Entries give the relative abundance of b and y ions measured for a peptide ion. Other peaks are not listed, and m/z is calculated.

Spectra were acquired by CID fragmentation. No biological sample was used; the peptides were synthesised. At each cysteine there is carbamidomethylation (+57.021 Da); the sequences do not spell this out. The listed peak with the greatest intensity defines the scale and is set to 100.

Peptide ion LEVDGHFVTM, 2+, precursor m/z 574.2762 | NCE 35
243.13 = 31 = b2 | 251.11 = 50 = y2 | 342.20 = 5 = b3 | 449.23 = 2 = b8++ | 453.21 = 7 = y8++ | 457.23 = 5 = b4 | 497.24 = 4 = y4 | 499.75 = 25 = b9++ | 517.73 = 3 = y9++ | 651.31 = 5 = b6 |
691.32 = 6 = y6 | 798.38 = 5 = b7 | 806.35 = 17 = y7 | 897.45 = 100 = b8 | 905.42 = 54 = y8 | 998.49 = 37 = b9 | 1034.46 = 2 = y9

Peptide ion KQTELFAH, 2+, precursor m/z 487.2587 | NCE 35
156.08 = 62 = y1 | 227.11 = 29 = y2 | 257.16 = 10 = b2 | 358.21 = 6 = b3 | 359.18 = 3 = y6++ | 374.18 = 28 = y3 | 409.72 = 2 = b7++ | 423.21 = 8 = y7++ | 600.34 = 11 = b5 | 616.31 = 15 = y5 |
717.36 = 93 = y6 | 747.40 = 17 = b6 | 818.44 = 100 = b7 | 845.42 = 73 = y7

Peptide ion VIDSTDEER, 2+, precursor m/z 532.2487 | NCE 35
213.16 = 16 = b2 | 304.16 = 2 = y2 | 328.19 = 6 = b3 | 415.22 = 3 = b4 | 426.17 = 1 = y7++ | 433.20 = 2 = y3 | 482.71 = 3 = y8++ | 516.27 = 2 = b5 | 548.23 = 7 = y4 | 631.29 = 2 = b6 |
649.28 = 5 = y5 | 736.31 = 13 = y6 | 760.34 = 1 = b7 | 851.34 = 100 = y7 | 964.42 = 3 = y8

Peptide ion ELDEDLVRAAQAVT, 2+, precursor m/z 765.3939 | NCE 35
418.23 = 2 = y4 | 620.81 = 5 = b11++ | 656.33 = 100 = b12++ | 705.86 = 98 = b13++ | 715.31 = 1 = b6 | 716.40 = 5 = y7 | 814.38 = 3 = b7 | 815.47 = 2 = y8 | 970.48 = 3 = b8 | 1041.52 = 2 = b9 |
1112.56 = 9 = b10 | 1240.62 = 5 = b11 | 1311.65 = 3 = b12

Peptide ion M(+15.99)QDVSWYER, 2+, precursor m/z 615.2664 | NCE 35
276.10 = 4 = b2 | 304.16 = 11 = y2 | 327.16 = 1 = y4++ | 391.13 = 14 = b3 | 467.22 = 40 = y3 | 477.72 = 1 = y7++ | 490.20 = 43 = b4 | 541.75 = 1 = y8++ | 577.23 = 10 = b5 | 653.30 = 24 = y4 |
740.34 = 100 = y5 | 763.31 = 7 = b6 | 839.40 = 25 = y6 | 926.37 = 4 = b7 | 954.43 = 18 = y7 | 1055.41 = 4 = b8 | 1082.49 = 4 = y8